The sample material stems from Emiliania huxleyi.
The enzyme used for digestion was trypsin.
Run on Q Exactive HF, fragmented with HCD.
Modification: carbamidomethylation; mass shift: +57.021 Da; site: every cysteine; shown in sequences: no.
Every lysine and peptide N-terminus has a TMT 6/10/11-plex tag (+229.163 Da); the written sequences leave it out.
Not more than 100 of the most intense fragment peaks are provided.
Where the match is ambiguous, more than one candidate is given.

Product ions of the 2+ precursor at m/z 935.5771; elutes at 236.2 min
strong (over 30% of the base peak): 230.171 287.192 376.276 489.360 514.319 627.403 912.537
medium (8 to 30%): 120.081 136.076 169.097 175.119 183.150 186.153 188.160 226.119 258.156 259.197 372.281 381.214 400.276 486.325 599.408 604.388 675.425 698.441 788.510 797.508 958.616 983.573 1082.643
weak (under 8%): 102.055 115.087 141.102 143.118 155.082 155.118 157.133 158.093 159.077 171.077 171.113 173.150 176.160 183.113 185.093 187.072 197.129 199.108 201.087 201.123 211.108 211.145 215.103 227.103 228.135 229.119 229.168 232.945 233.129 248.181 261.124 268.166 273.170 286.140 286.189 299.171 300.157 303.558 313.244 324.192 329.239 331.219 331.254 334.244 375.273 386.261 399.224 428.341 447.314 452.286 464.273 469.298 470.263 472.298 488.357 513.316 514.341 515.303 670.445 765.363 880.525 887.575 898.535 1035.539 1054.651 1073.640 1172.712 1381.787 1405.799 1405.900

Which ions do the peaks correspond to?
* 376.276 = y1 +K
* 489.360 = y2 +L
* 604.388 = y3 +D
* 675.425 = y4 +A
* 788.510 = y5 +L
* 887.575 = y6 +V
* 958.616 = y7 +A
* 1073.640 = y8 +D
* 1172.712 = y9 +V
* 287.192 = b1 +G
* 400.276 = b2 +I
* 514.319 = b3 +N
* 627.403 = b4 +L
* 698.441 = b5 +A
* 797.508 = b6 +V
* 912.537 = b7 +D
* 983.573 = b8 +A
* 1082.643 = b9 +V
* 1381.787 = b12 +LAD
* 259.197 = a1
* 372.281 = a2
* 486.325 = a3
* 599.408 = a4
* 670.445 = a5
* 1054.651 = a9
* 143.118 = AV-CO internal
* 159.077 = DA-CO internal
* 171.113 = AV internal
* 187.072 = DA internal
* 201.123 = DL-CO internal
* 215.103 = VD internal
* 228.135 = IN internal
* 229.119 = DL internal
* 286.140 = AVD internal
* 299.171 = NLA internal
* 300.157 = LAD internal
* 399.224 = LAVD internal
* 230.171 = intact tag

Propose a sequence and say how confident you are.
GINLAVDAVLADLK
Estimated confidence: near certain

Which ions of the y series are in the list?
y1, y2, y3, y4, y5, y6, y7, y8 and y9.

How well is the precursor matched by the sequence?
The error is +3.0 ppm relative to the theoretical m/z of 935.5743.